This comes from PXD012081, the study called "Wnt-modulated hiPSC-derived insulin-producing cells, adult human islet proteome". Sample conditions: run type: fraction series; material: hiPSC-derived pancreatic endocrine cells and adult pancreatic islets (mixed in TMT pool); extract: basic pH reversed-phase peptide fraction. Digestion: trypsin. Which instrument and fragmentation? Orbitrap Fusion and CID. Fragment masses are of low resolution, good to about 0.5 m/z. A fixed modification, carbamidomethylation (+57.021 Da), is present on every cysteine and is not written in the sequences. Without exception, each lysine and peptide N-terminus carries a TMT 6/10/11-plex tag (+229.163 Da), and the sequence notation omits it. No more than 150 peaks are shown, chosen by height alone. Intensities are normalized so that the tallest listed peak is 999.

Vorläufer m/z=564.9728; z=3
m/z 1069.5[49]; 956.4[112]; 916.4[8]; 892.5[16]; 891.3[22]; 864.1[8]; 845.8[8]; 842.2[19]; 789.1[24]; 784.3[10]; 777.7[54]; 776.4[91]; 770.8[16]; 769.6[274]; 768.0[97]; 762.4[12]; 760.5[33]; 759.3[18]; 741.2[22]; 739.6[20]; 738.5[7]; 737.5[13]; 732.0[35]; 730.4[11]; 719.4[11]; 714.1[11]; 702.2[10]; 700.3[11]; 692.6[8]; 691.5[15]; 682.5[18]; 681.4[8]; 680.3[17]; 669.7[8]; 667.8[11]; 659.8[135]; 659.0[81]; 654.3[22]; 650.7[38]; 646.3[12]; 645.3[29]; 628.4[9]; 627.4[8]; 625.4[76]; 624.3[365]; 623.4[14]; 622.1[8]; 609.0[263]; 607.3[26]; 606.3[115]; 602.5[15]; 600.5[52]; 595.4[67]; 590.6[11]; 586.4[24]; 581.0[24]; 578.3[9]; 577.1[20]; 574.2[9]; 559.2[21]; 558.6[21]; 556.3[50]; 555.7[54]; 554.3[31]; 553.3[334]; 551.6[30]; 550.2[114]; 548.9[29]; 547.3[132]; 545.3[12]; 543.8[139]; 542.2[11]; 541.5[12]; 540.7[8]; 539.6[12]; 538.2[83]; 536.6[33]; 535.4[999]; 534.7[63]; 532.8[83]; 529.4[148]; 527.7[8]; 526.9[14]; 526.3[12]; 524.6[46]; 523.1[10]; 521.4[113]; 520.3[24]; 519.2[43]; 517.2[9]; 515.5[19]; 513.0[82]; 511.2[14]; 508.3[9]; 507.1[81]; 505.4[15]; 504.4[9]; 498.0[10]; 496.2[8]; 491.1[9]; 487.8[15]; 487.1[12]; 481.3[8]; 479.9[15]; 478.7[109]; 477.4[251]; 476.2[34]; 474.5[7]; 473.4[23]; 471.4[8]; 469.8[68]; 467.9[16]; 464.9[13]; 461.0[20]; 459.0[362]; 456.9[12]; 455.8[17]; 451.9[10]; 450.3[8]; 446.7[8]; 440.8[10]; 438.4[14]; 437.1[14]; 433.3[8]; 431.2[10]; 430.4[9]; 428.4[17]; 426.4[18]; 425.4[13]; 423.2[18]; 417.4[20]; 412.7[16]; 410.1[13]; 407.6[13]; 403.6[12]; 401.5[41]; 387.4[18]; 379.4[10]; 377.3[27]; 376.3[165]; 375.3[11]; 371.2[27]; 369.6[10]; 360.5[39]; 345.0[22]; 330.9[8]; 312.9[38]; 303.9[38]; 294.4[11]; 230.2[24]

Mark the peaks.
376.3 → y(1)
477.4 → y(2)
624.3 → y(3)
654.3 → b(3)
741.2 → b(4)
956.4 → b(6)
478.7 → b(6)++
1069.5 → b(7)
535.4 → b(7)++
609.0 → b(8)++
659.8 → b(9)++
606.3 → y(3)-H2O
377.3 → y(1) isotope
625.4 → y(3) isotope

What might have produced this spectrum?
NM(ox)YSTNIFTK 99%

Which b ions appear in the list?
b3, b4, b6, b7, b8 and b9.

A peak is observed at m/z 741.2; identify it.
m/z 741.2 is due to b(4), that is, the first 4 residues (NMYS), charge 1+.

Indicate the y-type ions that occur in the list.
y1, y2 and y3.

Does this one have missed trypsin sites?
Count: 0.